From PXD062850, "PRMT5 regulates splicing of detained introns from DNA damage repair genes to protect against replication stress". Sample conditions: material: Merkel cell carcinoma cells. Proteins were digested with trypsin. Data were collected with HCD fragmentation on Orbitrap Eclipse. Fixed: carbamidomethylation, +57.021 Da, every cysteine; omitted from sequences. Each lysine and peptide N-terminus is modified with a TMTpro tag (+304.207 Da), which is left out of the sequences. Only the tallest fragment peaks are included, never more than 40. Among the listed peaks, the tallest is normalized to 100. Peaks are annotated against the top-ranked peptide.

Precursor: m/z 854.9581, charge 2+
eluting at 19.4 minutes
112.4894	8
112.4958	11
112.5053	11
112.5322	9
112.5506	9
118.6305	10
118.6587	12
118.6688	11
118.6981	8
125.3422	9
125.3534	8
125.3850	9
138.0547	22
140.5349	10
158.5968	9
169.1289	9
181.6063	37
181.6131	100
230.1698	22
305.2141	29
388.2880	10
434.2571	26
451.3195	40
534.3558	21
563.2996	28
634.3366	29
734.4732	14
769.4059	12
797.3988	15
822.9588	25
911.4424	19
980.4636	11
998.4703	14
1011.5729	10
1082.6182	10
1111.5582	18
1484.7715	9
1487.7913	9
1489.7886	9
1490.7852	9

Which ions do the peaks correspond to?
451.3195 y(1) | 434.2571 b(1) | 563.2996 b(2) | 634.3366 b(3) | 797.3988 b(4) | 911.4424 b(5) | 998.4703 b(6) | 1111.5582 b(7) | 534.3558 y(2)-CH4SO | 734.4732 y(4)-CH4SO | 1011.5729 y(6)-CH4SO | 1082.6182 y(7)-CH4SO | 980.4636 b(6)-H2O | 769.4059 a(4) | 822.9588 parent-CH4SO(2+) | 305.2141 cleaved tag

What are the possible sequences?
EEAYNSLM[+15.9949]K, very high

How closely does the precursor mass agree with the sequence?
The mass error is +1.0 ppm, as the calculated m/z is 854.9572.

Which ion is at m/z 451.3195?
You are looking at y(1) at m/z 451.3195, which corresponds to the last residue (K), charge 1+.